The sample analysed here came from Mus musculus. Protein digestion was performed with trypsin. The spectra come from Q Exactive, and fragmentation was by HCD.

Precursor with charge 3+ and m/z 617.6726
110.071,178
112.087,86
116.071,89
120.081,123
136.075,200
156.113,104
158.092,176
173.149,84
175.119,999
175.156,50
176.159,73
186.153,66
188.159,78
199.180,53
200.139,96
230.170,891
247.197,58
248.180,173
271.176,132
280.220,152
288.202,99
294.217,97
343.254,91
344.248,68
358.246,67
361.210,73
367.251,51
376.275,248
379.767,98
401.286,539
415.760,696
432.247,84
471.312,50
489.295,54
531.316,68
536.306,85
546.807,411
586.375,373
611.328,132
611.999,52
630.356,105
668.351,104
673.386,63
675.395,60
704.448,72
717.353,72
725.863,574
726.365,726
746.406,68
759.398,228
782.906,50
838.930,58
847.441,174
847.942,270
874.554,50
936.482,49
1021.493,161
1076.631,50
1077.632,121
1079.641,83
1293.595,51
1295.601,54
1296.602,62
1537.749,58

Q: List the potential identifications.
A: {"(+229.16)-K(+229.16)QDFDENDILR": "99%"}

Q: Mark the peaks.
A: 112.087 is Imm-R-NH3 | 120.081 is Imm-F | 158.092 is y1-NH3+ | 175.119 is y1+ | 230.170 is whole tag | 271.176 is y2-NH3+ | 288.202 is y2+ | 294.217 is b1++ | 358.246 is b2++ | 401.286 is y3+ | 415.760 is b3++ | 489.295 is b4++ | 546.807 is b5++ | 611.328 is b6++ | 611.999 is precursor-NH3+++ | 630.356 is y5+ | 668.351 is b7++ | 717.353 is b8-NH3++ | 725.863 is b8++ | 726.365 is b8++ isotope | 759.398 is y6+ | 1021.493 is y8+
Looks chimeric with: (+229.16)-MAVTNLK(+229.16) [z=2] - 376.275 is y1+ | 432.247 is b2+ | 531.316 is b3+ | 704.448 is y4+ | 746.406 is b5+ | 874.554 is y6+